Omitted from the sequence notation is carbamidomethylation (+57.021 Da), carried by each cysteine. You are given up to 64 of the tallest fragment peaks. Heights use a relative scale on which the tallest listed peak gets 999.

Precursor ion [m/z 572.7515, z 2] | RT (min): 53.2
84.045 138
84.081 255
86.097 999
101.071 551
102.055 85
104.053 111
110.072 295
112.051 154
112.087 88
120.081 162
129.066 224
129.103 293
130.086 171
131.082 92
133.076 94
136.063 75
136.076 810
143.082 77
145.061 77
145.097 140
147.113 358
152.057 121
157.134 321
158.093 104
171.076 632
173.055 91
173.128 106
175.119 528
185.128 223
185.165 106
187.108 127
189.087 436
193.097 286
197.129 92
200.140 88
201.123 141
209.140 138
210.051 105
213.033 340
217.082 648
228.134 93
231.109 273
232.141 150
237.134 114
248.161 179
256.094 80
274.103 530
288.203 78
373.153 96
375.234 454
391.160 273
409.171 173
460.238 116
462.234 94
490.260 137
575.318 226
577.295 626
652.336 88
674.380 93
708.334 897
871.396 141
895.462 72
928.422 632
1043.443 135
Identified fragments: {"y1": 175.119, "y2": 288.203, "y3": 375.234, "y4": 490.260, "y5": 577.295, "y6": 708.334, "y7": 871.396, "y8": 928.422, "y9": 1043.443, "b2": 217.082, "b3": 274.103, "y1-NH3": 158.093, "b3-H2O": 256.094, "a2": 189.087, "int(DG-CO)": 145.061, "int(DG)": 173.055, "int(SL-CO)": 173.128, "int(SL)": 201.123, "imm(L/I)": 86.097, "imm(M)": 104.053, "imm(R-NH3)": 112.087, "imm(Y)": 136.076}
Best hit: TDGYMSDSLR
Confidence in the match: very strong
Chemical formula: C46H73N13O19S | Theoretical neutral mass: 1143.4866 Da | Precursor mass error: +1.6 ppm | Share of listed intensity explained: 50% | Bonds covered: 9 of 9 | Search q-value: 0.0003 | Taxon: Caenorhabditis elegans | Residues whose order the peaks leave open: none

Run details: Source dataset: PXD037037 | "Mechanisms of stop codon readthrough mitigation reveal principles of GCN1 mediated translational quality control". The study covers Caenorhabditis elegans and Homo sapiens. Proteins were cut into peptides with trypsin. MS instrument: Q Exactive HF | fragmentation: HCD.